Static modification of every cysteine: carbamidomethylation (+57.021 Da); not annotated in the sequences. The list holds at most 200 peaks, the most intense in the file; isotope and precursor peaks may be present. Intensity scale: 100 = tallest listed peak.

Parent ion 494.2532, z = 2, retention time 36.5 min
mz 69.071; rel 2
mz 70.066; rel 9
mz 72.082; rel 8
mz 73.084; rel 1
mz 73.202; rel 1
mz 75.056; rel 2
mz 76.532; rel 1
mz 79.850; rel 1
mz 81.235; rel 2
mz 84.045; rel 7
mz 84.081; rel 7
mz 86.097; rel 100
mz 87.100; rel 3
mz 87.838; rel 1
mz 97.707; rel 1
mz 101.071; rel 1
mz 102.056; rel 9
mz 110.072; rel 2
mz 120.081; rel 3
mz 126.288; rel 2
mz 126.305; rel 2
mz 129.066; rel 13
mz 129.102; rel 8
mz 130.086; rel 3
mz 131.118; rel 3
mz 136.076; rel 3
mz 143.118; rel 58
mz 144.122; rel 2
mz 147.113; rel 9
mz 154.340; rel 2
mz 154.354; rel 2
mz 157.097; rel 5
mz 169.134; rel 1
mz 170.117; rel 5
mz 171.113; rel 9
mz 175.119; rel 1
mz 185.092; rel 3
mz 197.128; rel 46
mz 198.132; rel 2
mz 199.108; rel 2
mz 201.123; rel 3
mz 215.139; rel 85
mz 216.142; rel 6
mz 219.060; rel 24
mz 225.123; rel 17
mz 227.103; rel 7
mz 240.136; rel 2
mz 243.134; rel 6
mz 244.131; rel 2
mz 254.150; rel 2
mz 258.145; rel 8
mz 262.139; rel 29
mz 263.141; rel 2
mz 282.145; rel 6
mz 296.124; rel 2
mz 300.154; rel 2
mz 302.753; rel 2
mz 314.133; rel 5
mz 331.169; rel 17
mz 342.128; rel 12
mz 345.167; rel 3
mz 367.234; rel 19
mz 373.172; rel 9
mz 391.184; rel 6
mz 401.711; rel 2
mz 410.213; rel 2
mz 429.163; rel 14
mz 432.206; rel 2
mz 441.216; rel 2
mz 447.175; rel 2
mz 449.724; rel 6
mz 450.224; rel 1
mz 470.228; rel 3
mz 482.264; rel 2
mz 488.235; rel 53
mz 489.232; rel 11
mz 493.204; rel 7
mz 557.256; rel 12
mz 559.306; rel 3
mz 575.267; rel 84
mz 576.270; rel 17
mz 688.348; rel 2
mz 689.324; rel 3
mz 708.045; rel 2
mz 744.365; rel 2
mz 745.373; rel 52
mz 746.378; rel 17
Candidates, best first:
1. EIGISPEDK (very strong, 99%)
Molecular formula: C42H70N10O17 | Matched intensity: 76% | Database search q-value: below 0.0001 | Protein match: Proline dehydrogenase 1, mitochondrial (slgA, Q04499) | Species: Drosophila melanogaster | Neutral mass: 986.492 Da | Order taken from the database: E1-I2
Peak identities: 147.113 y1 | 262.139 y2 | 391.184 y3 | 488.235 y4 | 575.267 y5 | 688.348 y6 | 745.373 y7 | 243.134 b2 | 300.154 b3 | 129.102 y1-H2O | 130.086 y1-NH3 | 244.131 y2-H2O | 373.172 y3-H2O | 470.228 y4-H2O | 557.256 y5-H2O | 225.123 b2-H2O | 282.145 b3-H2O | 482.264 b5-H2O | 102.056 a1 | 215.139 a2 | 143.118 int(IG-CO) | 157.097 int(SP-CO) | 171.113 int(IG) | 185.092 int(SP) | 199.108 int(PE-CO) | 201.123 int(IS) | 227.103 int(PE) | 240.136 int(GIS-H2O) | 258.145 int(GIS) | 296.124 int(SPE-H2O) | 314.133 int(SPE) | 342.128 int(PED) | 429.163 int(SPED) | 70.066 immonium P | 84.045 immonium E-H2O | 84.081 immonium K-NH3 | 86.097 immonium L/I | 87.100 immonium L/I isotope | 144.122 int(IG-CO) isotope | 216.142 a2 isotope | 263.141 y2 isotope | 576.270 y5 isotope | 746.378 y7 isotope

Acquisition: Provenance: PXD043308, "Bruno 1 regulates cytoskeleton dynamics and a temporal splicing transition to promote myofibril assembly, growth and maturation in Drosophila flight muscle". Sample source (organism): Drosophila melanogaster. Recorded for this sample: material: flight muscle. Proteolysis: trypsin. Acquisition: HCD on Q Exactive HF.